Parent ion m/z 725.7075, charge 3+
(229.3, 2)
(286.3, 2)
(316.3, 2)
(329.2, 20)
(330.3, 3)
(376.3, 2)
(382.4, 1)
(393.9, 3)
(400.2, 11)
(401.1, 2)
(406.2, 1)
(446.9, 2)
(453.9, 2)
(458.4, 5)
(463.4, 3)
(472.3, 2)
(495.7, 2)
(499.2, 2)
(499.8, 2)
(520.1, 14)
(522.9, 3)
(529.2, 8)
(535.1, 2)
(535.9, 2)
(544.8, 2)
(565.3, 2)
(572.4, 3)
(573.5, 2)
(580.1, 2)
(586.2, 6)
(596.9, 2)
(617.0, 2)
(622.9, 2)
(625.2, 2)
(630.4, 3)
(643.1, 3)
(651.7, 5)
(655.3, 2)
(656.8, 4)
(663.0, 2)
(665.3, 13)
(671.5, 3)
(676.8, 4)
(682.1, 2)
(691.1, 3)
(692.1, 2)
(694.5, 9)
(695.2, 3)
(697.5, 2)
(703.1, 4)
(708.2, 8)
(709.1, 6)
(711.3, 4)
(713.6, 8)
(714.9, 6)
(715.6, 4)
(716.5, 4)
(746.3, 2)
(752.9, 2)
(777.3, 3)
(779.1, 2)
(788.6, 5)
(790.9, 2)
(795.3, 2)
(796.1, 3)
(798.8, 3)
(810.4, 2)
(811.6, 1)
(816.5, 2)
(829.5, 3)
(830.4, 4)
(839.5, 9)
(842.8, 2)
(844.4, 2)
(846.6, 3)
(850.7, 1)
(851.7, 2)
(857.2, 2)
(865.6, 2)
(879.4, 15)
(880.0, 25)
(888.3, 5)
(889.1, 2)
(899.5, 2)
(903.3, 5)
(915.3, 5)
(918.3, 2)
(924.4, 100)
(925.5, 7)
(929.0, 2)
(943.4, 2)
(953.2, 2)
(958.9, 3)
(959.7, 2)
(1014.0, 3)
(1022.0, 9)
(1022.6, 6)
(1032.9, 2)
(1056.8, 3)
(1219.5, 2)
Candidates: {"[+229.1629]-AGLIEETISDAMESVAPVN": "90%"}
PTMs: a TMT 6/10/11-plex tag on the N-terminus
Elemental formula: C90[13C]4H156N21[15N]O34S
Intensity explained: 38%
Backbone bonds with an ion: 7 of 18
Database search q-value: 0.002
Species: Paratrimastix pyriformis
Order not fixed by the main ion series: A1-I8, S9-A11, M12-E13, P17-V18
What each peak is: y3+ = 329.2, y4+ = 400.2, y4+ M+1 = 401.1, y5+ = 499.2, b8++ = 529.2, y6+ = 586.2, b11++ = 665.3, b15-H2O++ = 879.4, b16++ = 924.4, b18++ = 1022.0

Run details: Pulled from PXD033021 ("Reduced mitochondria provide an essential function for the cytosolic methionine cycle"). Source species: Paratrimastix pyriformis. Sample details: material: cells; tmt channels: differential centrifugation subcellular fractions (LOPIT). The proteins had been digested by trypsin. The instrument was Orbitrap Fusion, and the fragmentation method was CID. MS2 resolution: low (0.5 m/z tolerance).